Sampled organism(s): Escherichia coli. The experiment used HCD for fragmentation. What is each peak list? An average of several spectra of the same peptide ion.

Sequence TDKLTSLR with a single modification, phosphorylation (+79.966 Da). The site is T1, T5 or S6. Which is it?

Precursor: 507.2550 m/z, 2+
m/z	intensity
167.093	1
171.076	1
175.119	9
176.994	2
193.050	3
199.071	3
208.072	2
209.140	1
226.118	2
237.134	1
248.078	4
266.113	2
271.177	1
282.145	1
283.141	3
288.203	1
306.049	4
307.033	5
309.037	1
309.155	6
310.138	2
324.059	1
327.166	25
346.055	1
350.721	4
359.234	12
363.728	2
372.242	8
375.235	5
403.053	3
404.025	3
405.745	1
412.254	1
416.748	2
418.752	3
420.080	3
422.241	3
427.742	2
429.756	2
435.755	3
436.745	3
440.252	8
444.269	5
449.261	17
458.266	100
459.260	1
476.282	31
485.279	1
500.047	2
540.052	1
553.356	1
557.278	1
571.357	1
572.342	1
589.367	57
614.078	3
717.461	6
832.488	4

The site is T1: T[+79.9663]DKLTSLR. There is a fit between y6²⁺ at 359.234, y4 at 476.282 and y5 at 589.367 and T1, and none between y6²⁺ at 359.234, y4 at 476.282 and y5 at 589.367 and T5. For y6²⁺ at 359.234, y4 at 476.282 and y5 at 589.367, T1 gives a match and placement on S6 gives none.

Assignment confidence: confident
Peaks accounted for:
ion	m/z
y1	175.119
b2-H3PO4	199.071
y2-NH3	271.177
y2	288.203
b3-H3PO4	327.166
y6-NH3²⁺	350.721
y6²⁺	359.234
y3	375.235
y7²⁺	416.748
b4-H3PO4	440.252
parent-H3PO4²⁺	458.266
y4-NH3	459.260
y4	476.282
y5-H2O	571.357
y5-NH3	572.342
y5	589.367
y6	717.461
y7	832.488